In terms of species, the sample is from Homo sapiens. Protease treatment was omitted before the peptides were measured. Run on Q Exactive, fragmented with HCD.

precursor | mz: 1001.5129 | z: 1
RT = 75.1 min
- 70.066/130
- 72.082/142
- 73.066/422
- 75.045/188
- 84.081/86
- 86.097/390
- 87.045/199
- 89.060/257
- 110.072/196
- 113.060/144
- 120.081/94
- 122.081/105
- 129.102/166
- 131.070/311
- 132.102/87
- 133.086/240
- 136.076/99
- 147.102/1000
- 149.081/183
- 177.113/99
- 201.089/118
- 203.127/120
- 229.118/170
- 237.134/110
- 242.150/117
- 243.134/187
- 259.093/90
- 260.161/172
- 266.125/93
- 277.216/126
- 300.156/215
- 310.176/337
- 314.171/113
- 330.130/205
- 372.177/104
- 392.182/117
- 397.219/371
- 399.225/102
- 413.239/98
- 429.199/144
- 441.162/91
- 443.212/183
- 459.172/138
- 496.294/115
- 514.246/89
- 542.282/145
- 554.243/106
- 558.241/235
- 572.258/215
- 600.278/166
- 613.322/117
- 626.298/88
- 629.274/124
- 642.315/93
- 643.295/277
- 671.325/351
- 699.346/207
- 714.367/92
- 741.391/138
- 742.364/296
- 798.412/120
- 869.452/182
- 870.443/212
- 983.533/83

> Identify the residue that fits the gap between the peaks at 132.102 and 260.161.
The gap equals 128.059 and corresponds to glutamine (Q), which has a residue mass of 128.059.

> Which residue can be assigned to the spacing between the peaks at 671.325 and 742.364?
The match is alanine (A): gap 71.039, residue mass 71.037.

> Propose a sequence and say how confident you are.
VEAEELAQL (confidence 0.90); AVEELAEQL (confidence 0.10)

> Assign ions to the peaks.
72.08 V immonium; 86.10 L/I immonium; 132.10 y1; 229.12 b2; 242.15 y2-H2O; 260.16 y2; 300.16 b3; 429.20 b4; 558.24 b5; 671.33 b6; 714.37 a7; 742.36 b7

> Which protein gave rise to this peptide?
Migration and invasion-inhibitory protein (MIIP, Q5JXC2), residues 2 to 10.

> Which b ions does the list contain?
b2, b3, b4, b5, b6 and b7.

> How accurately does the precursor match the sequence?
theoretical_mz=1001.5150; error=-2.1 ppm.

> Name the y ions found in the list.
y1 and y2.